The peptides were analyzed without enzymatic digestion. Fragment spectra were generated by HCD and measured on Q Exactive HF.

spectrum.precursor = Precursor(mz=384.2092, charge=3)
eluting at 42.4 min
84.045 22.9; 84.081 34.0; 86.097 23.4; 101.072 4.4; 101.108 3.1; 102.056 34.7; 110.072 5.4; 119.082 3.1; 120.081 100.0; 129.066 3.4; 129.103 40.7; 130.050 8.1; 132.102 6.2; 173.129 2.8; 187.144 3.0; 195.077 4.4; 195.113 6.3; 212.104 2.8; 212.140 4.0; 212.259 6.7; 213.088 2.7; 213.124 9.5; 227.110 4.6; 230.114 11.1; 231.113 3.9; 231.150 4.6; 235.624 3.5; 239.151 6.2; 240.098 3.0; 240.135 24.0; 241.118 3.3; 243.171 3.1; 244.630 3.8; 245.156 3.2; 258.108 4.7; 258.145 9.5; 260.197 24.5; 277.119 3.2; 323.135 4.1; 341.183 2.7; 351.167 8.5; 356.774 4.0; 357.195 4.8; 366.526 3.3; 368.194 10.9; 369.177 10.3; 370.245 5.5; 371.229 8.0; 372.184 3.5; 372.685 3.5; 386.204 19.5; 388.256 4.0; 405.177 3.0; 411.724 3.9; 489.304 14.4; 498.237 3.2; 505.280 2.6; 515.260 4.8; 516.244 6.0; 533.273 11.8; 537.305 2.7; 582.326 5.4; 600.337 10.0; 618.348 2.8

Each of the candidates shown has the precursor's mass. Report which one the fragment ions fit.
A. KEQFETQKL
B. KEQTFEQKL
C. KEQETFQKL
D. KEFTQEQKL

A - KEQFETQKL.

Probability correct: 99%
Ions assigned:
- immonium E-18, 84.045
- immonium K-17, 84.081
- immonium L/I, 86.097
- immonium Q, 101.072
- a1, 101.108
- immonium E, 102.056
- immonium F, 120.081
- y1, 132.102
- internal-TQ-18, 212.104
- internal-TQ, 230.114
- internal-EQ-18, 240.098
- b2-18, 240.135
- b2-17, 241.118
- y2-17, 243.171
- y4^2+, 245.156
- internal-EQ, 258.108
- b2, 258.145
- y2, 260.197
- internal-FE, 277.119
- b3-18, 368.194
- b3-17, 369.177
- y3-18, 370.245
- y3-17, 371.229
- b3, 386.204
- y3, 388.256
- internal-EQF, 405.177
- y4, 489.304
- a4, 505.280
- b4-18, 515.260
- b4-17, 516.244
- b4, 533.273
- y5-18, 600.337
- y5, 618.348